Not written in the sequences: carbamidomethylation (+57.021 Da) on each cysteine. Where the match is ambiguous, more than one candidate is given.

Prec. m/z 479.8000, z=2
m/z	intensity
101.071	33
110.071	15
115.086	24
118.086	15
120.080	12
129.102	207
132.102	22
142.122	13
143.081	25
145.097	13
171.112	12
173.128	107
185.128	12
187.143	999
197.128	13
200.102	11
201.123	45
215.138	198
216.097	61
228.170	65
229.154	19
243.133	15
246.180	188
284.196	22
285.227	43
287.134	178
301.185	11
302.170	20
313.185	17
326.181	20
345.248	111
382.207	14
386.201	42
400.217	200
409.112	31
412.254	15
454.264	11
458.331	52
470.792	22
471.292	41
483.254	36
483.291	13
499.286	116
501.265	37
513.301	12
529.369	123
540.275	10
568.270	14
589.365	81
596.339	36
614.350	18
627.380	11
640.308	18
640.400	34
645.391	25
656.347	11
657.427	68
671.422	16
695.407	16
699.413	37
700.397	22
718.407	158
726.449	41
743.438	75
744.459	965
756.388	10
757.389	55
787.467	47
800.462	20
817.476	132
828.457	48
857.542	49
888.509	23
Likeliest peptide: TLSQAIVKV
Match confidence: very high, 99%
Other contenders: nothing close
Chemical formula: C43H79N11O13 | Share of listed intensity explained: 72% | Bonds covered: 8 of 8 | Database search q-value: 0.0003 | Protein: U2 snRNP-associated SURP motif-containing protein (U2SURP, O15042) | Measured neutral mass: 957.585 Da | Stretches of unproven order: none
Labelled peaks: 187.143: a_2 | 744.459: y_7 | 400.217: internal LSQA | 215.138: b_2 | 246.180: y_2 | 287.134: internal SQA | 529.369: y_5 | 345.248: y_3 | 173.128: internal LS-CO | 657.427: y_6 | 228.170: y_2-H2O | 216.097: internal SQ | 458.331: y_4 | 857.542: y_8 | 201.123: internal LS | 726.449: y_7-H2O | 501.265: b_5 | 483.254: b_5-H2O | 596.339: b_6-H2O | 640.400: y_6-NH3 | 101.071: imm(Q) | 284.196: internal AIV | 470.792: parent-H2O 2+ | 302.170: b_3 | 229.154: y_2-NH3 | 614.350: b_6 | 313.185: internal QAI | 695.407: b_7-H2O | 412.254: b_8-H2O 2+ | 118.086: y_1 | 197.128: b_2-H2O | 185.128: internal AI | 200.102: internal QA

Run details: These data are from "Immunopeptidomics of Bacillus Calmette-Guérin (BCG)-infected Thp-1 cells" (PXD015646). Conditions of this sample: organism: Homo sapiens infected with Mycobacterium bovis BCG; strain: THP-1; material: macrophage-like cells (PMA-differentiated); treatment: infection with BCG-GFP; extract: HLA class I-bound peptides (W6/32 immunoprecipitation); fraction: pooled odd HPLC fractions. The samples were not digested with a protease. Instrument | Orbitrap Fusion Lumos.